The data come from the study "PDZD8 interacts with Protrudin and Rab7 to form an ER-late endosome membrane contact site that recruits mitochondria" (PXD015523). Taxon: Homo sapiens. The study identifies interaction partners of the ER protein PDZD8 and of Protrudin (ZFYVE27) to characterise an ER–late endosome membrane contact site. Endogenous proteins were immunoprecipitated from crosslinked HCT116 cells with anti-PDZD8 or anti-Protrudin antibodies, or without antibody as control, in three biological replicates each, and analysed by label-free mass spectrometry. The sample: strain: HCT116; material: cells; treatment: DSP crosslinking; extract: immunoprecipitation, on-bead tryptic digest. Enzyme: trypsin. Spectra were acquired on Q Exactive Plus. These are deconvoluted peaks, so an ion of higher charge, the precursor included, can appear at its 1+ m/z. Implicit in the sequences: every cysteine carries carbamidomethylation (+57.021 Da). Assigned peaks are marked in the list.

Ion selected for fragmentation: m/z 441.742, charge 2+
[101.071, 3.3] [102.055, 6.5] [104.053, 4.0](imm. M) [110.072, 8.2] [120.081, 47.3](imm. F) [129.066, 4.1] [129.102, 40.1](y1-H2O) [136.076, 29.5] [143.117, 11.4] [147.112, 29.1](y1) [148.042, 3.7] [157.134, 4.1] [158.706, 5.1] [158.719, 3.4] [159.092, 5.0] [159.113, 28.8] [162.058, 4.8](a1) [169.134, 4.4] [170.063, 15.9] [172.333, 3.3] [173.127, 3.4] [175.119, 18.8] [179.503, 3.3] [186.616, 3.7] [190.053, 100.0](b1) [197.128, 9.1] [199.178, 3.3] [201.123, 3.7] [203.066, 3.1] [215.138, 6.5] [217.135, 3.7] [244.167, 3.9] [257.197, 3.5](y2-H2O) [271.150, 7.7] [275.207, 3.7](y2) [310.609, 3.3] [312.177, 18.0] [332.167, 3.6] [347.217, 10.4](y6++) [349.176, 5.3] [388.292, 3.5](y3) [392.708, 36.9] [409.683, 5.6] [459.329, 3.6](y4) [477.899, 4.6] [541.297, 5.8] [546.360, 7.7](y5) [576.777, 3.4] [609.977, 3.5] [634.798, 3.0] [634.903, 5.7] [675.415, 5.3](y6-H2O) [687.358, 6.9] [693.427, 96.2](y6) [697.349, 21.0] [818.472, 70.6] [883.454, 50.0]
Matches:
* [+42.0106]-M[+15.9949]FSALKK: 0.99
Modified residues: acetylation on the N-terminus and oxidation on M1
Calculated monoisotopic mass: 881.4681 Da
Cleavages seen: 6 of 6
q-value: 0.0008
Protein match: Rab-like protein 6 (RABL6, Q3YEC7)
Precursor neutral mass: 881.469 Da